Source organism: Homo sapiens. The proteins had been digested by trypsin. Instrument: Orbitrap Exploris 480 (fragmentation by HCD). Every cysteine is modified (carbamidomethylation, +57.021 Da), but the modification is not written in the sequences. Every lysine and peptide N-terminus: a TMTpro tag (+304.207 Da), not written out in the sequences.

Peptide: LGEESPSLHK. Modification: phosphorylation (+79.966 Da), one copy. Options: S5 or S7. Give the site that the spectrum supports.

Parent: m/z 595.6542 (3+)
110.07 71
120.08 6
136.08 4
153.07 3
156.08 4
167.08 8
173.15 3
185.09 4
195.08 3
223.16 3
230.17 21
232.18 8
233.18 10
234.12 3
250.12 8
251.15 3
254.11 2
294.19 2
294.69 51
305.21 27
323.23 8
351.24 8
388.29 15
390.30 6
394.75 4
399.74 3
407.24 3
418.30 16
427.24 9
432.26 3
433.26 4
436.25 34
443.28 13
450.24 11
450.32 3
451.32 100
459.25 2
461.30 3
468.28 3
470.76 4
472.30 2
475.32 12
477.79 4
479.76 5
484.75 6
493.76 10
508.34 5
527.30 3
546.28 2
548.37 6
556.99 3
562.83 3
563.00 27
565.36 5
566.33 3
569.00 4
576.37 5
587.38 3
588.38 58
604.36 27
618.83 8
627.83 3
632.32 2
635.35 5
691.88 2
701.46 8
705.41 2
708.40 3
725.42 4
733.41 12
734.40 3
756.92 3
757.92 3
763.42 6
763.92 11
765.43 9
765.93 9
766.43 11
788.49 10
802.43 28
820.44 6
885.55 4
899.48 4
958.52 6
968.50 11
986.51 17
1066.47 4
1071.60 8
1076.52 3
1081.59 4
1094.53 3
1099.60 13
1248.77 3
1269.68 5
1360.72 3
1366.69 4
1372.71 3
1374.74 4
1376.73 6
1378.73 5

For y4^2 at 394.75, y5^2 at 443.28 and y4 at 788.49, S5 gives a match and placement on S7 gives none. The position is S5, as in LGEES[+79.9663]PSLHK.

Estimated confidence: confident, 99%
What each peak is: 110.07 imm(H), 167.08 PS-18 internal, 185.09 PS internal, 223.16 LH-28 internal, 251.15 LH internal, 294.69 y2^2, 305.21 whole tag, 351.24 y3^2, 390.30 a1, 394.75 y4^2, 418.30 b1, 443.28 y5^2, 451.32 y1, 475.32 b2, 477.79 y6-98^2, 563.00 precursor-98^3, 576.37 a3, 588.38 y2, 604.36 b3, 618.83 b9-98^2, 635.35 y9-98^2, 701.46 y3, 705.41 a4, 733.41 b4, 788.49 y4, 802.43 b5-98, 885.55 y5, 899.48 b6-98, 986.51 b7-98, 1066.47 b7-18, 1099.60 b8-98, 1269.68 y9-98